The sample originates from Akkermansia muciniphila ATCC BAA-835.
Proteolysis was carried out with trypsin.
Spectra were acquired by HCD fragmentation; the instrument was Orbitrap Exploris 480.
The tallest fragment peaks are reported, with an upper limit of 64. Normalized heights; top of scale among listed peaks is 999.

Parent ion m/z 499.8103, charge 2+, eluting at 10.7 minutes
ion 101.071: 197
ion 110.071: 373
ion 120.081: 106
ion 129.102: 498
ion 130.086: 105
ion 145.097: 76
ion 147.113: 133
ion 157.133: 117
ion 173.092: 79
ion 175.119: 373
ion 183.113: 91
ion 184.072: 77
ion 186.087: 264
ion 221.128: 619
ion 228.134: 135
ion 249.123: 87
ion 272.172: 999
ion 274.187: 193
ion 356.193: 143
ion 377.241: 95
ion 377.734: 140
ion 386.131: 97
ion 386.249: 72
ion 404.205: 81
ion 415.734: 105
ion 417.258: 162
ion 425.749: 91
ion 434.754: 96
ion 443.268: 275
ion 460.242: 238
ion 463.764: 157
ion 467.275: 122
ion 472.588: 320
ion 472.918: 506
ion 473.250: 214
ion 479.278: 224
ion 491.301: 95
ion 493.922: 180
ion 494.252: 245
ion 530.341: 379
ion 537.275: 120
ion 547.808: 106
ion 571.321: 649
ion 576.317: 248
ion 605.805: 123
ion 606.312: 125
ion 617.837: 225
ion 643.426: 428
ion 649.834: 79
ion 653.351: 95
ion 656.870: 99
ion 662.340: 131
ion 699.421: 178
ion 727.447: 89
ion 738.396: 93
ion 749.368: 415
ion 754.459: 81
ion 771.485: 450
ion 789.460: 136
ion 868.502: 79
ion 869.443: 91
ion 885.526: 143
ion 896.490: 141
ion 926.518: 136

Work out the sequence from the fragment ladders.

The precursor's neutral mass is 997.606 Da, given m/z 499.8103 and charge 2+.

y fragments, read from the C-terminus, starting with one water and one proton (19.018):
y1 175.119: +156.101 = R
y3 417.258: +242.139 = a gap, perhaps E + L/I, or K + N
y4 530.341: +113.083 = L/I
y5 643.426: +113.085 = L/I
y6 771.485: +128.059 = Q
y7 885.526: +114.041 = N
Taking the last y ion from MH+ leaves 113.09 = L/I

b ions, from the N-terminus, starting at a proton (1.007):
b2 228.134: +227.127 = a gap, perhaps A + R, or L/I + N, or Q + V
b3 356.193: +128.059 = Q

Reading, N- to C-terminus: LNQLL[gap 242.139]R (unresolved stretches are given as masses). I and L are not distinguished.

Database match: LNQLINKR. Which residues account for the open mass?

NK accounts for the 242.139 gap (calc. 242.138).
Its calculated mass is 997.603 Da, and the precursor gives 997.606.

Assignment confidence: 0.99
Fragment matches: 101.071 is Imm-Q | 175.119 is y1 | 228.134 is b2 | 356.193 is b3 | 377.734 is y6-NH3(2+) | 386.249 is y6(2+) | 417.258 is y3 | 434.754 is y7-NH3(2+) | 443.268 is y7(2+) | 491.301 is precursor-NH3(2+) | 530.341 is y4 | 643.426 is y5 | 754.459 is y6-NH3 | 771.485 is y6 | 868.502 is y7-NH3 | 885.526 is y7